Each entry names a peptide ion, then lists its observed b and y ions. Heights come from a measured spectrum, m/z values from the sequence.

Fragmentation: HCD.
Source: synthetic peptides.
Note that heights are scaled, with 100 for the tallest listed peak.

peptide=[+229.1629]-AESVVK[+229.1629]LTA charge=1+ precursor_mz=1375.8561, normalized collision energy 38
301.21|12% [b1]
430.25|38% [b2]
517.28|66% [b3]
616.35|80% [b4]
661.44|38% [y4]
715.42|64% [b5]
760.51|29% [y5]
946.61|10% [y7]
1072.68|100% [b6]
1075.66|9% [y8]
1185.76|32% [b7]
1286.81|8% [b8]

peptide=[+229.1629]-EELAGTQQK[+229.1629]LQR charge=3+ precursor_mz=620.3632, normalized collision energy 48
175.12|69% [y1]
303.18|12% [y2]
359.21|70% [b1]
387.26|3% [y4++]
416.26|9% [y3]
488.26|100% [b2]
594.36|2% [y8++]
601.34|57% [b3]
672.38|34% [b4]
686.42|2% [y10++]
722.41|3% [b9++]
729.40|24% [b5]
830.45|9% [b6]
901.58|2% [y5]
958.50|4% [b7]
1086.56|5% [b8]
1187.71|5% [y8]
1258.74|5% [y9]

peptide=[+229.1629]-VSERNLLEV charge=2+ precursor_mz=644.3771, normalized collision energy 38
118.09|6% [y1]
247.13|4% [y2]
329.24|31% [b1]
351.21|31% [b4++]
408.23|34% [b5++]
416.27|9% [b2]
464.77|33% [b6++]
521.32|47% [b7++]
545.31|100% [b3]
585.84|73% [b8++]
701.41|5% [b4]
743.44|18% [y6]
928.54|5% [b6]
959.52|30% [y8]
1041.63|5% [b7]

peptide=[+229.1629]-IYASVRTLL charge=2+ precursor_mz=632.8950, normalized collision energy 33
132.10|4% [y1]
245.19|15% [y2]
343.25|100% [b1]
346.23|4% [y3]
460.28|73% [b6++]
506.32|27% [b2]
510.81|31% [b7++]
567.35|62% [b8++]
577.35|21% [b3]
601.40|4% [y5]
664.39|30% [b4]
688.44|15% [y6]
759.47|30% [y7]
763.46|20% [b5]
922.54|87% [y8]

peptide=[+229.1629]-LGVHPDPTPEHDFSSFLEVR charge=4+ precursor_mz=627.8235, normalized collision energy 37
175.12|19% [y1]
274.19|35% [y2]
318.71|25% [b4++]
343.25|7% [b1]
400.28|28% [b2]
403.23|5% [y3]
424.75|69% [b6++]
470.58|6% [b11+++]
473.27|4% [b7++]
499.34|100% [b3]
508.93|35% [b12+++]
516.31|10% [y4]
523.80|17% [b8++]
586.96|3% [b14+++]
618.80|22% [y10++]
624.96|3% [y16+++]
636.40|65% [b4]
636.84|35% [b10++]
663.38|14% [y5]
683.33|3% [y11++]
731.85|27% [y12++]
750.41|24% [y6]
830.90|9% [y14++]
837.45|36% [y7]
848.48|10% [b6]
936.94|2% [y16++]
984.51|31% [y8]
1099.54|26% [y9]
1236.60|6% [y10]
1462.70|3% [y12]

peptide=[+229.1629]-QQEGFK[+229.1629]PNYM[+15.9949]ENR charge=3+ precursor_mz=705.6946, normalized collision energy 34
120.08|4% [imm. F]
175.12|43% [y1]
289.16|83% [y2]
358.23|43% [b1]
418.20|9% [y3]
486.29|17% [b2]
588.84|100% [b6++]
615.33|26% [b3]
672.35|9% [b4]
694.39|26% [b8++]
750.88|4% [y10++]
775.92|13% [b9++]
819.42|9% [b5]
970.98|4% [b12++]